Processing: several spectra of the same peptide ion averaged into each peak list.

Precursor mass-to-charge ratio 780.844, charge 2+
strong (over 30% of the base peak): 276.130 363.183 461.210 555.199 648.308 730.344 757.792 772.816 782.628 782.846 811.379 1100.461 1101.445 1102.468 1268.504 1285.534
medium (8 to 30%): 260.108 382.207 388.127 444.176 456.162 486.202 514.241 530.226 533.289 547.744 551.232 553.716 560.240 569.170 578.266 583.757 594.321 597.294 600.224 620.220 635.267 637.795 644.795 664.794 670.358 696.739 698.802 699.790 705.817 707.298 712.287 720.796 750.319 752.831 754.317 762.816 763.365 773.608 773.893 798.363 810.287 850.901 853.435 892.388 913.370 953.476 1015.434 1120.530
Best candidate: FQGQSSDYN[Deamidated]GLSEK
Est. probability: 0.99
Elemental formula: C66H97N17O27
Monoisotopic mass: 1559.6740 Da
Share of listed intensity explained: 34%
Bond coverage: 9 of 13
Residues the ladder does not order: G3-Q4, G10-L11, E13-K14
Peak annotations:
363.183,y3
533.289,y5
648.308,y6
811.379,y7
1100.461,y10
707.298,y13++
276.130,b2
461.210,b4
635.267,b6
750.319,b7
913.370,b8
1285.534,b12
698.802,y13-NH3++
444.176,b4-NH3
530.226,b5-H2O
1268.504,b12-NH3

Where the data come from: This sample is of Zea mays origin. The peptide ions were fragmented by CID.